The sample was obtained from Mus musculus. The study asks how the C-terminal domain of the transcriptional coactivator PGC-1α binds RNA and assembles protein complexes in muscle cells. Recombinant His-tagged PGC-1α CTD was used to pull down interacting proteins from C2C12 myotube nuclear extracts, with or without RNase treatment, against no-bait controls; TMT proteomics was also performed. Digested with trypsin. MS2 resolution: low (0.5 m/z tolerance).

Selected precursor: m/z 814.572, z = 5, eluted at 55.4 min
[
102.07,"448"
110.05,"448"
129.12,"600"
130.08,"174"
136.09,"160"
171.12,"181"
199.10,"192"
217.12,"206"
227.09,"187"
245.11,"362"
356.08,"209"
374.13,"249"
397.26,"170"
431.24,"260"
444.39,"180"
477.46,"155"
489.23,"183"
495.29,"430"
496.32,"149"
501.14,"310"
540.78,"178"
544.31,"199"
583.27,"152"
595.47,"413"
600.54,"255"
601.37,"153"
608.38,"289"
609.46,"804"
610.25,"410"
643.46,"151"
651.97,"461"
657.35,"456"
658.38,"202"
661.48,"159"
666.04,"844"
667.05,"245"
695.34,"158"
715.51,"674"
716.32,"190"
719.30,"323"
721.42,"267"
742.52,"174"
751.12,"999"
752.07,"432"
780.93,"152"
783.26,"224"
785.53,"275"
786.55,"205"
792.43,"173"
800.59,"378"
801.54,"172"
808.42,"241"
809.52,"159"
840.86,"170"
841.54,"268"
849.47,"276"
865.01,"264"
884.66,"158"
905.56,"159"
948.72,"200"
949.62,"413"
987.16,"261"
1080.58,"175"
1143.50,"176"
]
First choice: C[Carbamidomethyl]GSGPVHISGQHLVAVEEDAESEDEDEEDVKLLGM[Oxidation]SGK (prob. 0.99)
Modified residues: carbamidomethylation on C1 and oxidation on M35
Molecular formula: C167H266N46O68S2
Explained intensity: 46%
Bonds covered: 17 of 37
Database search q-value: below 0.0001
Protein's organism: Mus musculus
Neutral mass: 4067.824 Da
Residues the ladder does not order: C1-H7, S9-Q11, E18-D19, A20-S22, E23-D26, E27-D29, G34-K38
Ions assigned: 110.05 is imm(H) | 129.12 is y1-18 | 431.24 is a5 | 495.29 is y5 | 496.32 is y5 iso1 | 540.78 is b11^2+ | 608.38 is y6 | 609.46 is b12^2+ | 661.48 is y12^2+ | 666.04 is b13^2+ | 695.34 is b7 | 715.51 is b14^2+ | 721.42 is y7 | 751.12 is b15^2+ | 800.59 is b16^2+ | 808.42 is b8 | 809.52 is b8 iso1 | 849.47 is y8 | 865.01 is b17^2+ | 905.56 is y16^2+ | 948.72 is y9 | 987.16 is b19^2+ | 1080.58 is b11